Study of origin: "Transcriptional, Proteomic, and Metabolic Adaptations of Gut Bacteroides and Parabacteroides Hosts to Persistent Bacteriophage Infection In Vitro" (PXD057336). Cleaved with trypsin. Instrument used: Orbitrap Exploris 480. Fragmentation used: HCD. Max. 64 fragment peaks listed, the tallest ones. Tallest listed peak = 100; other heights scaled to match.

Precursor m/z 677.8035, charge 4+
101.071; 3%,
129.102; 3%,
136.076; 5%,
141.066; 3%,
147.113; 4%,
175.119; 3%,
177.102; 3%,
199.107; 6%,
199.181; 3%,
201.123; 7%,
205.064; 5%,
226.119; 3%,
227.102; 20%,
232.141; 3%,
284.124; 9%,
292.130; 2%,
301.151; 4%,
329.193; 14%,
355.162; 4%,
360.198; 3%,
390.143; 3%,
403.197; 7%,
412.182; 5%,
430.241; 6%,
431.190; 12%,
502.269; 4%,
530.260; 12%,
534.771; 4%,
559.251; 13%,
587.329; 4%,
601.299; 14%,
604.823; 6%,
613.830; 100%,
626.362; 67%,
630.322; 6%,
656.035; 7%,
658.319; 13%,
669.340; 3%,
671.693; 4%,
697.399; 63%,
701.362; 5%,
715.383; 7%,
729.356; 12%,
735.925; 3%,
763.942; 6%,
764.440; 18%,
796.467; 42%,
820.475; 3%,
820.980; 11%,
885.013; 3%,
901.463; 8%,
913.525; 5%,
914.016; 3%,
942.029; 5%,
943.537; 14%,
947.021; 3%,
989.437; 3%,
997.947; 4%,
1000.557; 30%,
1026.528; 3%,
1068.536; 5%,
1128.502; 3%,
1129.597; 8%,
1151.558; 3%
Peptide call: DLNEELTDSQMNRPYDSPHSFGR
Probability: 0.60
Also possible: something unlisted [0.40]
Measured neutral mass: 2707.185 Da
Fragment ions:
m/z 101.071: immonium Q
m/z 136.076: immonium Y
m/z 175.119: y1
m/z 201.123: a2
m/z 232.141: y2
m/z 989.437: y17-NH3++
m/z 997.947: y17++
Probable second peptide in the scan: GAPEGFVAPVTPGR/2 at m/z 677.86, with b3 226.119, y3 329.193, b4 355.162, b5 412.182, y4 430.241, b6 559.251, y6 626.362, b7 658.319, y7 697.399, b8 729.356, y8 796.467, y9 943.537, y10 1000.557, b11 1026.528, y11 1129.597